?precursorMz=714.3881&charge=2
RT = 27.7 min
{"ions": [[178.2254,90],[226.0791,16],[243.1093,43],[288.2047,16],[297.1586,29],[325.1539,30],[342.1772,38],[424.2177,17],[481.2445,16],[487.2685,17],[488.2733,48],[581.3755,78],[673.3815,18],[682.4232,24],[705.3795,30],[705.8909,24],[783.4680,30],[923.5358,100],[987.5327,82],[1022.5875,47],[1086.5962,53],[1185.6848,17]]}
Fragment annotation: b2-NH3 226.0791; b2 243.1093; y2 288.2047; b3-NH3 325.1539; b3 342.1772; b4-NH3 424.2177; b5-NH3 481.2445; y5 581.3755; y6 682.4232; parent-H2O++ 705.3795; y7 783.4680; y9-CH4SO 923.5358; y9 987.5327; y10 1086.5962
Peptide candidates: {"QNVVGM(+15.99)TTPPVLR": "firm"}
Formula: C61H106N18O19S
Theoretical neutral mass: 1426.7602 Da
Precursor error: +1.0 ppm
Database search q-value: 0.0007
Protein: Uncharacterized protein (I4F81_005175, A0ACC3BXH8)
Observed mass: 1426.762 Da

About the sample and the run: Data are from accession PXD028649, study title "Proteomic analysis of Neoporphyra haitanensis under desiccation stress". Source species: Pyropia haitanensis. The sample was digested using trypsin. For these measurements the instrument was Orbitrap Fusion Lumos and fragmentation was done by HCD.